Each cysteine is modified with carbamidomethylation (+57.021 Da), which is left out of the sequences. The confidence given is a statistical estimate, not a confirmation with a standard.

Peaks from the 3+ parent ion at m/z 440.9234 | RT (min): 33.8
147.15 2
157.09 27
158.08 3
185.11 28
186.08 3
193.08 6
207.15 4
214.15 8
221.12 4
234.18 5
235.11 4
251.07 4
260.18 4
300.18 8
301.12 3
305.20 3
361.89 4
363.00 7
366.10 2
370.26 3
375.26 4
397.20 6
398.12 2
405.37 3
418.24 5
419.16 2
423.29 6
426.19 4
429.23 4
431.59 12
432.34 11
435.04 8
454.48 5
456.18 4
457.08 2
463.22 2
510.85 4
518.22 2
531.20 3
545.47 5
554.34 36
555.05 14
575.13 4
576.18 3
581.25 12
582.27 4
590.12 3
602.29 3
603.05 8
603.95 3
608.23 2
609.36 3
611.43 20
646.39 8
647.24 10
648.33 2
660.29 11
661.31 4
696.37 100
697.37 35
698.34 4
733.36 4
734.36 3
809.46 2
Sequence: VNSLSSFK[Label:13C(6)]EAVK[Label:13C(6)], 0.99
Formula: C46[13C]12H97N15O19
Theoretical neutral mass: 1319.7488 Da
Error: -0.3 ppm
Explained intensity: 12%
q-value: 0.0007
From protein: Collagen alpha-2(VI) chain (Col6a2, Q02788)
Protein positions: 696-707
Taxon: Mus musculus
Peak annotations: [(214.15, "b(2)+"), (554.34, "y(10)++"), (611.43, "y(11)++")]

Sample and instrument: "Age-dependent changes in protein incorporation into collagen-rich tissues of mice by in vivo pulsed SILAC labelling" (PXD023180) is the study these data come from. The sample is from Mus musculus. Recorded for this sample: treatment: pulsed SILAC heavy lysine diet. enzyme=trypsin. Fragmentation was carried out by CID. Fragment tolerance: 0.5 m/z.